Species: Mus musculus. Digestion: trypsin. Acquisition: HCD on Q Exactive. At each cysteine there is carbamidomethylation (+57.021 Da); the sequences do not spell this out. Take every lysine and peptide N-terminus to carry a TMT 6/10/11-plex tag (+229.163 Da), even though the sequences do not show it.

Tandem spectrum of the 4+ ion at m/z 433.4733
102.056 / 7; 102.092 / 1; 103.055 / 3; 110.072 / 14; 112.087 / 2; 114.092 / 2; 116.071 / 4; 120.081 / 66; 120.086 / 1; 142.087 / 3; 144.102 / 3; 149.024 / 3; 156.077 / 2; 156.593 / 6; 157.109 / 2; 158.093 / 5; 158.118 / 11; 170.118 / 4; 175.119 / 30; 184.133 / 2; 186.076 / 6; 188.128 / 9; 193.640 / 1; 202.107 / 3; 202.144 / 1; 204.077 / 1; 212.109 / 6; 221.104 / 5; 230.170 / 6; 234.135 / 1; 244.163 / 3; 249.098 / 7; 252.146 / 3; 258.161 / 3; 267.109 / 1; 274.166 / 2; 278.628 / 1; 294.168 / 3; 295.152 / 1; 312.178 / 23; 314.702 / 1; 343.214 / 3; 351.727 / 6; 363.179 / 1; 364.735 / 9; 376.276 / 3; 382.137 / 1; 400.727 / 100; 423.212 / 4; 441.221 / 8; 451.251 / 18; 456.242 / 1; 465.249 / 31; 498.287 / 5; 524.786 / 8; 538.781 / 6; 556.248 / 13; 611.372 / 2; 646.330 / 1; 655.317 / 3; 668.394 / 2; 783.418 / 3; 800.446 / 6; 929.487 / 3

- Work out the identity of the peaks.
  * 175.119 = y1+ +R
* 312.178 = y2+ +H
* 156.593 = y2++
* 441.221 = y3+ +E
* 556.248 = y4+ +D
* 278.628 = y4++
* 655.317 = y5+ +V
* 193.640 = b1++ +R
* 258.161 = b2++ +E
* 314.702 = b3++ +L
* 343.214 = b4++ +G
* 800.446 = b5+ +D
* 400.727 = b5++
* 929.487 = b6+ +E
* 465.249 = b6++
* 538.781 = b7++ +F
* 157.109 = y1-H2O+
* 158.093 = y1-NH3+
* 294.168 = y2-H2O+
* 295.152 = y2-NH3+
* 423.212 = y3-H2O+
* 212.109 = y3-H2O++
* 498.287 = b2-NH3+
* 611.372 = b3-NH3+
* 668.394 = b4-NH3+
* 783.418 = b5-NH3+
* 456.242 = b6-H2O++
* 249.098 = internal EH-H2O
* 267.109 = internal EH
* 382.137 = internal DEH
* 102.056 = immonium E
* 110.072 = immonium H
* 112.087 = immonium R-NH3
* 120.081 = immonium F
* 230.170 = cleaved tag

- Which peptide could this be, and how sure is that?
  RELGDEFVDEHR
Estimated probability: 0.99

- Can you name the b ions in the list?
  b1, b2, b3, b4, b5, b6 and b7.

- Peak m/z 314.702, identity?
  At m/z 314.702 the ion is b3++, which denotes the first 3 residues (REL), charge 2+.